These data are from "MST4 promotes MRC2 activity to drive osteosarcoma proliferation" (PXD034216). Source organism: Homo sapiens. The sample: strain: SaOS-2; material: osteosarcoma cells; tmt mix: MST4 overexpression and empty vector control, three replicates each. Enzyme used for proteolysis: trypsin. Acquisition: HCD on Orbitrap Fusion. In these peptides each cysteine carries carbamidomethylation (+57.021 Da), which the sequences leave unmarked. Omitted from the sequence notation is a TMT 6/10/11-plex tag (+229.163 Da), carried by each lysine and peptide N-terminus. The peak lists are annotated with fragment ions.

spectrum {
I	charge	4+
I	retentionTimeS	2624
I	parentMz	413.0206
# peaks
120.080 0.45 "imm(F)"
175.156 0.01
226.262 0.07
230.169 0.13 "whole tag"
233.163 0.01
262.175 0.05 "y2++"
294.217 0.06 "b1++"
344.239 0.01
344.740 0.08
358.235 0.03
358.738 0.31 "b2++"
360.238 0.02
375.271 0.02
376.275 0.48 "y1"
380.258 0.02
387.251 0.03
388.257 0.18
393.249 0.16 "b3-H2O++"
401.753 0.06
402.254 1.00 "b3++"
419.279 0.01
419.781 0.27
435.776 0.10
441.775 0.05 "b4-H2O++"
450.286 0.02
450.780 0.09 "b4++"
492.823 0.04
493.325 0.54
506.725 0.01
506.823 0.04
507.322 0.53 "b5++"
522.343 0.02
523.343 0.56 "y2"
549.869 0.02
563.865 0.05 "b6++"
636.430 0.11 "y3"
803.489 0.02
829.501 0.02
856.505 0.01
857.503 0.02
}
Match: KESPLLFK
Confidence in the match: 0.99
Competing matches: none in contention
Mods: only the fixed ones
Chemical formula: C70[13C]12H136N13[15N]3O18
Cleavages seen: 7 of 7
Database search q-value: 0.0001
Protein match: Moesin (MSN, P26038)
Position in protein: 72-79
Neutral mass: 1648.053 Da